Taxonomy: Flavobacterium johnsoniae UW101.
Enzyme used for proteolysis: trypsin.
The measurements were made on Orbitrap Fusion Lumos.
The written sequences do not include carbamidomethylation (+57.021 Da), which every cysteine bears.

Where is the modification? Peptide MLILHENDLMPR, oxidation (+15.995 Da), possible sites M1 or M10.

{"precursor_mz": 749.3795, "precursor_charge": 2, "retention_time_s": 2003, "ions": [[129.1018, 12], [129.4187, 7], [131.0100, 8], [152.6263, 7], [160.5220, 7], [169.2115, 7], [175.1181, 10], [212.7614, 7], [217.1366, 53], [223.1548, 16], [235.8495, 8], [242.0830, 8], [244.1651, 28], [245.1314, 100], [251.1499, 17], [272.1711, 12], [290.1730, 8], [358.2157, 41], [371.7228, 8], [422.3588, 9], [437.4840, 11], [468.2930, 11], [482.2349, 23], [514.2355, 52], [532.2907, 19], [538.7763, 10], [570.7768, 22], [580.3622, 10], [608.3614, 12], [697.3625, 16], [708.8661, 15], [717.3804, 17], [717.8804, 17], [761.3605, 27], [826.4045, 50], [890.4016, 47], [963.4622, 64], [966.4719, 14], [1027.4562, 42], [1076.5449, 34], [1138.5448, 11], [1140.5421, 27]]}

On the basis of b2 at 245.1314, y8^2 at 514.2355 and y7 at 890.4016, the site that fits is M10, not M1. Position of the modification: M10. Written out: MLILHENDLM(ox)PR.

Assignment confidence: 0.99
Matched peaks: y1 at 175.1181, a2 at 217.1366, int(LH-CO) at 223.1548, b2 at 245.1314, int(LH) at 251.1499, y2 at 272.1711, b3 at 358.2157, y4-CH4SO at 468.2930, y8-CH4SO^2 at 482.2349, y8^2 at 514.2355, y4 at 532.2907, y9-CH4SO^2 at 538.7763, y9^2 at 570.7768, a5 at 580.3622, b5 at 608.3614, y6-CH4SO at 697.3625, precursor-CH4SO^2 at 717.3804, precursor-CH4SO^2+i at 717.8804, y6 at 761.3605, y7-CH4SO at 826.4045, y7 at 890.4016, y8-CH4SO at 963.4622, b8 at 966.4719, y8 at 1027.4562, y9-CH4SO at 1076.5449, y9 at 1140.5421